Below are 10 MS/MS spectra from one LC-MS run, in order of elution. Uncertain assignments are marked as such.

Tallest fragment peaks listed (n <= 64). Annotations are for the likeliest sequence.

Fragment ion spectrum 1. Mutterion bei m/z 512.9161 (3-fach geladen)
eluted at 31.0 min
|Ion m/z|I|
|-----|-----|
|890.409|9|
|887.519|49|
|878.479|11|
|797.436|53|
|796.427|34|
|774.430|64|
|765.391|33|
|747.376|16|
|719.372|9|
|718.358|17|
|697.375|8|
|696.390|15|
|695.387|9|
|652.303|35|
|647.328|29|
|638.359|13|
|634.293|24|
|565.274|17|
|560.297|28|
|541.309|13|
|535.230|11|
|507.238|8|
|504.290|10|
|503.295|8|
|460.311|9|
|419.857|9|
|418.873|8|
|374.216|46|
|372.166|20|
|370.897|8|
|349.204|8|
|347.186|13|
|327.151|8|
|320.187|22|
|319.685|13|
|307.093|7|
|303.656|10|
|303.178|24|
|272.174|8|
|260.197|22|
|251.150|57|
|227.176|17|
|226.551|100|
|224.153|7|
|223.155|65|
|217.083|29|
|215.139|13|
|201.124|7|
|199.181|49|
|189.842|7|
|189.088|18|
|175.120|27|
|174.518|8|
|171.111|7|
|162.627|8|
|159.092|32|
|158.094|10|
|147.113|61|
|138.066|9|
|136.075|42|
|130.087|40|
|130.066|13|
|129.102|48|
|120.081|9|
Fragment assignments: 136.075 Y immonium, 158.094 y1-NH3, 159.092 W immonium, 175.120 y1, 303.178 y3, 372.166 b3, 374.216 y4, 507.238 precursor-NH3^3, 535.230 b4, 560.297 y5, 634.293 b5, 647.328 y6, 718.358 y7, 890.409 b8
Possible peptides:
#1 YAHYVGQASWAGAR, probability 0.99
PTMs: none | Explained intensity: 23% | Measured neutral mass: 1535.726 Da
Probably mixed in: HLNAESLLK [z=2] - 147.113 y1, 251.150 b2, 260.197 y2, 460.311 y4, 565.274 b5, 652.303 b6, 765.391 b7, 887.519 y8

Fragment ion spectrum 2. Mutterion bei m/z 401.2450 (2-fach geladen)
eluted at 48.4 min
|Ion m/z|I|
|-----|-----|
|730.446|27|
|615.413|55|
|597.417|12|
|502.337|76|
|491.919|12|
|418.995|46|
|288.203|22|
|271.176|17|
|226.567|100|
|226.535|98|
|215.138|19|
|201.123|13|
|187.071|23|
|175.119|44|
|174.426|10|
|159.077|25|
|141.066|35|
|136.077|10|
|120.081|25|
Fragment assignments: 159.077 a2, 175.119 y1, 187.071 b2, 215.138 int. LT, 271.176 y2-NH3, 288.203 y2, 502.337 y4, 730.446 y6
Possible peptides:
#1 ADLTLLR, probability 0.99
PTMs: none | Explained intensity: 38% | Measured neutral mass: 800.475 Da

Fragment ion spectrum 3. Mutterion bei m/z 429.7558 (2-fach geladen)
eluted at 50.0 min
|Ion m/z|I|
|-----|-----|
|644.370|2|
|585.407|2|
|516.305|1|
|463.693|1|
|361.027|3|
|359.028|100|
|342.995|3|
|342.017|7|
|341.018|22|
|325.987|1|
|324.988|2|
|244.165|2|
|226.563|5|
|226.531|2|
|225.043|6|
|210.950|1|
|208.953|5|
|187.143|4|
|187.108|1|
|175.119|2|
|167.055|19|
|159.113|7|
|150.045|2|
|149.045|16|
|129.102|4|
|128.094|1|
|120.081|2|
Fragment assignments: 175.119 y1, 187.143 a2, 516.305 y4, 644.370 y5
Possible peptides:
#1 TLQDLIR, probability 0.60
#2 TLQDIIR, probability 0.30
Measured neutral mass: 857.497 Da

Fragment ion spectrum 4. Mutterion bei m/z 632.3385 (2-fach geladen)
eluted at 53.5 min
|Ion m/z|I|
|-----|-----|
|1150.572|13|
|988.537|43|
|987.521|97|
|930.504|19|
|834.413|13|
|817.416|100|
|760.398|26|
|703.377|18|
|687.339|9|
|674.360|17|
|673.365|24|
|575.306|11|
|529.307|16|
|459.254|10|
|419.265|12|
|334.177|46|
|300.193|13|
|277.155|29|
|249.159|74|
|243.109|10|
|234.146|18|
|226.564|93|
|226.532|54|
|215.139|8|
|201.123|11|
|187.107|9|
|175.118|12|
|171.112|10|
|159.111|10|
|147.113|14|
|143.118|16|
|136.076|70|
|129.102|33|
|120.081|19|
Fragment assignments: 136.076 Y immonium, 143.118 int. GL-CO, 171.112 int. GL, 175.118 y1, 249.159 a2, 277.155 b2, 334.177 b3, 529.307 y5, 673.365 y7, 760.398 y8, 817.416 y9, 930.504 y10, 987.521 y11, 1150.572 y12
Possible peptides:
#1 LYGLGSGSPIGSR, probability 0.99
PTMs: none | Explained intensity: 56% | Measured neutral mass: 1262.662 Da

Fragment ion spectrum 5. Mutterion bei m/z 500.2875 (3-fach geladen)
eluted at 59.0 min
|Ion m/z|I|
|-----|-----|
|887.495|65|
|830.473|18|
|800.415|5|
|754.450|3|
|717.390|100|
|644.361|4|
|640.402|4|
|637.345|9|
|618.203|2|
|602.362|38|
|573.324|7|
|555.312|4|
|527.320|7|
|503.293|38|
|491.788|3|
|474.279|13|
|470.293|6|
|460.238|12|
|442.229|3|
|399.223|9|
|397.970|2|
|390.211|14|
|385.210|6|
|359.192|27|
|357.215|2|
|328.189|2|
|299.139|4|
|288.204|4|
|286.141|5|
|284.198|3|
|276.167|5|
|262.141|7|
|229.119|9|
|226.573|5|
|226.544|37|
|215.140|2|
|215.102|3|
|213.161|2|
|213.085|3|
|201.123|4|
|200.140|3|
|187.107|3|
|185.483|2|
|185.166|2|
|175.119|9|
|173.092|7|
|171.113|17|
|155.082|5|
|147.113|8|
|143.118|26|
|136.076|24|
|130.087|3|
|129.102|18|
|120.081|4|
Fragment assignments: 129.102 y1-H2O, 130.087 y1-NH3, 143.118 a2, 147.113 y1, 171.113 b2, 262.141 y2, 357.215 int. KLD, 359.192 y3, 442.229 y4-H2O, 460.238 y4, 527.320 b5, 555.312 y5-H2O, 573.324 y5, 640.402 b6, 644.361 y6, 754.450 b7
Possible peptides:
#1 GLKLDLNTALTPDK, probability 0.99
PTMs: none | Explained intensity: 25% | Measured neutral mass: 1497.841 Da
Probably mixed in: LGIDVLNTR [z=2] - 175.119 y1, 276.167 y2, 284.198 b3, 390.211 y3, 399.223 b4, 503.293 y4, 602.362 y5, 717.390 y6, 830.473 y7, 887.495 y8

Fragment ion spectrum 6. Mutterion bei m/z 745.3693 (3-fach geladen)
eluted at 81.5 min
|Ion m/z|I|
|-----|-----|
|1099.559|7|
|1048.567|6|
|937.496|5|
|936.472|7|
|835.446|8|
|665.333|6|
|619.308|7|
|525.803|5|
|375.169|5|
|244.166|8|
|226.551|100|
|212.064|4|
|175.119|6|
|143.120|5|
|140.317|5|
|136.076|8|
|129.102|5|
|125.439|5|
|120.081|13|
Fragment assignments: 120.081 F immonium, 136.076 Y immonium, 175.119 y1, 375.169 b3, 619.308 int. PSAVYT, 665.333 y6, 835.446 y8, 936.472 y9, 1099.559 y10
Possible peptides:
#1 M[Oxidation]QVFATSPSAVYTGIGNAFTR, probability 0.90
PTMs: oxidation on M1 | Explained intensity: 31% | Measured neutral mass: 2233.086 Da

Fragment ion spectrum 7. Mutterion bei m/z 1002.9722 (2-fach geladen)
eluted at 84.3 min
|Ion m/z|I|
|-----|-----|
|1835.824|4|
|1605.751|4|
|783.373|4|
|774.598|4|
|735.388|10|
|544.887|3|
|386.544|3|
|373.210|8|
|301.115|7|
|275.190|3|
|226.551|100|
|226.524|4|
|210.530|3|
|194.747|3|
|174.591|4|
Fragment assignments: 301.115 b3, 735.388 y7, 1605.751 y15
Possible peptides:
#1 GDQVSVDFYTGTPGMFGVK, probability 0.60
Measured neutral mass: 2003.930 Da

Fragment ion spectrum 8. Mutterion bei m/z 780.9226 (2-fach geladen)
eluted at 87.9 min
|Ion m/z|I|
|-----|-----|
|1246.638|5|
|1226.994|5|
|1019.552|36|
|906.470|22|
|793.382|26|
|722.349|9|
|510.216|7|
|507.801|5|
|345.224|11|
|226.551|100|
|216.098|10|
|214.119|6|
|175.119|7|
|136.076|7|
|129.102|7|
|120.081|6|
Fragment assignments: 120.081 F immonium, 175.119 y1, 214.119 b2, 216.098 int. NT, 345.224 y3, 722.349 y6, 793.382 y7, 906.470 y8, 1019.552 y9
Possible peptides:
#1 VNTNILIAFDDAVR, probability 0.99
PTMs: none | Explained intensity: 49% | Measured neutral mass: 1559.831 Da

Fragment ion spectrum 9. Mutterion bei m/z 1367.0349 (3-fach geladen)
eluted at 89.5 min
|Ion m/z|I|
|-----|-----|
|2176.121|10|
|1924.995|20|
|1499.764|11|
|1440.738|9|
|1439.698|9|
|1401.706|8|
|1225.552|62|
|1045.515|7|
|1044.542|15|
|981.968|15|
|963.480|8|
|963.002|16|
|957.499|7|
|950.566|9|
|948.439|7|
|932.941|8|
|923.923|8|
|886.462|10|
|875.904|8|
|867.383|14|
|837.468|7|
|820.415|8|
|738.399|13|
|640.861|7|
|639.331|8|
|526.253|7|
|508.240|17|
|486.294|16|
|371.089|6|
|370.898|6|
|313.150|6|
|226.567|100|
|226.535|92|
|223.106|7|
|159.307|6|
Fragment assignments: 313.150 int. PTGG, 486.294 y4, 526.253 int. PPTET, 639.331 int. PPTETI, 867.383 b15-NH3^2, 875.904 b15^2, 886.462 y8, 923.923 b16-NH3^2, 948.439 b8, 957.499 y9, 963.002 y19^2, 981.968 b17^2, 1044.542 y10, 1225.552 b10, 1499.764 y14, 1924.995 y19
Possible peptides:
#1 VYVGRDEEYNPPTETIVVLPTGGLVDQLSASGQQPELK, probability 0.90
PTMs: none | Explained intensity: 41% | Measured neutral mass: 4098.083 Da

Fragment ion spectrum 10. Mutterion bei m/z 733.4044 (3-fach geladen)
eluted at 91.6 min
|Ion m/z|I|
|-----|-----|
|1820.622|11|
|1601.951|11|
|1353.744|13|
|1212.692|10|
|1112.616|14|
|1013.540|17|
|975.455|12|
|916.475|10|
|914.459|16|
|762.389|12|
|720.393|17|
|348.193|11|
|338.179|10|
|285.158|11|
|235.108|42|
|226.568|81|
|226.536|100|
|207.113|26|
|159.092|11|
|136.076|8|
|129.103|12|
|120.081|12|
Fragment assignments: 120.081 F immonium, 129.103 y1-H2O, 207.113 a2, 235.108 b2, 285.158 int. AGGV, 348.193 b3, 720.393 y6, 914.459 y8, 916.475 b11, 1013.540 y9, 1112.616 y10, 1353.744 y13
Possible peptides:
#1 SFLAGGVGGVAAVVVGHPFDLTK, probability 0.90
PTMs: none | Explained intensity: 43% | Measured neutral mass: 2197.191 Da

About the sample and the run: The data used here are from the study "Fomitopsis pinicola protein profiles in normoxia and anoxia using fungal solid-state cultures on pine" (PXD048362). This sample is of Fomitopsis pinicola origin. The proteins underwent trypsin digestion. Instrument of acquisition: Orbitrap Exploris 480.